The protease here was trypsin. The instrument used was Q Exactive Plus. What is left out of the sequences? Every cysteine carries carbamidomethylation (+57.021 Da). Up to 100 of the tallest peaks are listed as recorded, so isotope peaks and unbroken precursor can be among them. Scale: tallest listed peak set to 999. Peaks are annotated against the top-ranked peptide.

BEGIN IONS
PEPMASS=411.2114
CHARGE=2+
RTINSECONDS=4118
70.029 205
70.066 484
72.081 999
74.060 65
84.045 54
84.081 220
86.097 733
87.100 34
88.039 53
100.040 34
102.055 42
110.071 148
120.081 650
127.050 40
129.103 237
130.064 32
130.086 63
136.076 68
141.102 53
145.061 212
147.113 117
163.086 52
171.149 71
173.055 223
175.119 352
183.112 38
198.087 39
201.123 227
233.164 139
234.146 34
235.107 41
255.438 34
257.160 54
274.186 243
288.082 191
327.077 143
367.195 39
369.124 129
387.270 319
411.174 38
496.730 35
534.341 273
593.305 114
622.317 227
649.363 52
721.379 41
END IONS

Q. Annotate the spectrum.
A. 175.119 [y1 +R]; 274.186 [y2 +V]; 387.270 [y3 +L]; 534.341 [y4 +F]; 649.363 [y5 +D]; 173.055 [b2 +DG]; 288.082 [b3 +D]; 257.160 [y2-NH3]; 88.039 [a1]; 145.061 [a2]; 72.081 [immonium V]; 86.097 [immonium L/I]; 120.081 [immonium F]; 87.100 [immonium L/I isotope]

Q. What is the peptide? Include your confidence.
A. DGDFLVR (confident)

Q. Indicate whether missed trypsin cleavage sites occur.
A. No site was missed.